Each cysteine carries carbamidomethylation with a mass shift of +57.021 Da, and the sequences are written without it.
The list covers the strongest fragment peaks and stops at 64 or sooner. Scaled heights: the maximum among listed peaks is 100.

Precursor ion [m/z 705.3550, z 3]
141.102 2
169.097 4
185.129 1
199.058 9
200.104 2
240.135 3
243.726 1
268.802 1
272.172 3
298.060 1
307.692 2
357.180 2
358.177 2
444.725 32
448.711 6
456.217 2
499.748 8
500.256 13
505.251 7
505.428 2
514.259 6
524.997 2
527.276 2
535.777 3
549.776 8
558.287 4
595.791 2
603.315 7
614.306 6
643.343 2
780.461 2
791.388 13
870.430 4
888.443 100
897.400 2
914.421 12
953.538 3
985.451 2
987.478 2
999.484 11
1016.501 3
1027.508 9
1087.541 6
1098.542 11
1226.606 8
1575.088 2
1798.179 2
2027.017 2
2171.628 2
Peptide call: APASEKGDGTLAQPSTSSQGPK (confidence 0.90)
Elemental formula: C87H144N26O35 | Monoisotopic mass: 2113.0287 Da | Explained intensity: 78% | Observed mass: 2113.043 Da | Residues whose order the peaks leave open: A1-P2, S4-T10, S15-T16, S17-K22
Annotation:
141.102 2 a2
169.097 4 b2
185.129 1 internal LA
199.058 9 unknown
200.104 2 internal AQ
240.135 3 b3
243.726 1 unknown
268.802 1 unknown
272.172 3 unknown
298.060 1 unknown
307.692 2 unknown
357.180 2 unknown
358.177 2 unknown
444.725 32 y9^2
448.711 6 b10-H2O^2
456.217 2 unknown
499.748 8 y10-H2O^2
500.256 13 unknown
505.251 7 b11-H2O^2
505.428 2 unknown
514.259 6 b11^2
524.997 2 unknown
527.276 2 unknown
535.777 3 unknown
549.776 8 b12^2
558.287 4 unknown
595.791 2 unknown
603.315 7 y6
614.306 6 unknown
643.343 2 unknown
780.461 2 unknown
791.388 13 y8
870.430 4 y9-H2O
888.443 100 y9
897.400 2 b10-NH3
914.421 12 b10
953.538 3 unknown
985.451 2 unknown
987.478 2 unknown
999.484 11 y10-NH3
1016.501 3 y10
1027.508 9 b11
1087.541 6 y11
1098.542 11 b12
1226.606 8 b13
1575.088 2 unknown
1798.179 2 unknown
2027.017 2 unknown
2171.628 2 unknown

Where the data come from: This one is from Homo sapiens. The enzyme used for digestion was trypsin. Acquired with HCD fragmentation.